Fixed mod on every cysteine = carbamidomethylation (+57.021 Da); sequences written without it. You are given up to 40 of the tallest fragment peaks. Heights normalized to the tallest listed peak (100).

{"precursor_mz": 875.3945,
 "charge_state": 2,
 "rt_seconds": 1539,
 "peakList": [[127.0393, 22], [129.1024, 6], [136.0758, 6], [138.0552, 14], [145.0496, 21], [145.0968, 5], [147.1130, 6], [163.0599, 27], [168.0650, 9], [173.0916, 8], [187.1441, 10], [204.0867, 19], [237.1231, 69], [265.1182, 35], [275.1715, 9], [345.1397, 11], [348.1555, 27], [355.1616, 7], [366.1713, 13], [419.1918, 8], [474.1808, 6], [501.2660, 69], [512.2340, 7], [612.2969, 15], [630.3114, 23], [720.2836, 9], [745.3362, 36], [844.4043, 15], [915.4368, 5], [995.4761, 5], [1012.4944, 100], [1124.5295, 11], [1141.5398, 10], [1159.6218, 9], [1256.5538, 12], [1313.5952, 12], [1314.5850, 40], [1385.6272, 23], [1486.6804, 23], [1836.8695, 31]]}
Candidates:
  TYTAGDEPAVDEPEQK (prob. 99%)
Modified residues: none; Monoisotopic mass: 1748.7741 Da; Mass error: +0.2 ppm; Share of listed intensity explained: 65%; Bonds covered: 12 of 15; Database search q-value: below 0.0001; Protein: Phosphatidylinositol transfer protein SFH5 (SMACR_03640, A0A8S8ZAY3); Location: 175-190; Species: Sordaria macrospora; Termini: one end was not made by the enzyme
Peak identities:
y9	1012.4944
y4	501.2660
a2	237.1231
y6	745.3362
b2	265.1182
b3-18	348.1555
y5	630.3114
y5-18	612.2969
y7	844.4043
y12	1313.5952
y11	1256.5538
internal TAGD	345.1397
y10	1141.5398
y2	275.1715
b7-18	720.2836
b4-18	419.1918
internal TA	173.0916
internal PEQ	355.1616
internal PAVDE	512.2340
y1-18	129.1024
y1	147.1130
immonium Y	136.0758
y9-17	995.4761
y8	915.4368
internal TA-28	145.0968

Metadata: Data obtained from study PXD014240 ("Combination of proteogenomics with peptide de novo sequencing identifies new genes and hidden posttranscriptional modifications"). The sample was obtained from Sordaria macrospora. Recorded for this sample: strain: R19027 (wild type); genotype: wild type; genome: PRJNA391581; material: mycelium; time: 7 days; medium: BMM liquid medium; method: trypsin digestion, pH 8. Digested with trypsin.